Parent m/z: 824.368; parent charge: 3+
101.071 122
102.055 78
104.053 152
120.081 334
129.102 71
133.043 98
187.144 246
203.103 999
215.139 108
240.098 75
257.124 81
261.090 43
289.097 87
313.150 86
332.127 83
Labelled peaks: 203.103 [y2] | 215.139 [b2] | 313.150 [y3-18] | 187.144 [a2] | 257.124 [int QQ] | 261.090 [int ME] | 289.097 [int C[+57.0215]Q] | 332.127 [int MEA] | 101.071 [Imm-Q] | 102.055 [Imm-E] | 104.053 [Imm-M] | 120.081 [Imm-F] | 133.043 [Imm-C(cam)]
Top candidate: TLENVGVMMEAIFNSESC[+57.0215]QQPS
Estimated probability: 0.60
Also possible: another sequence or form 0.40

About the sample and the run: The specimen is from Rattus norvegicus. Protein cleavage by trypsin.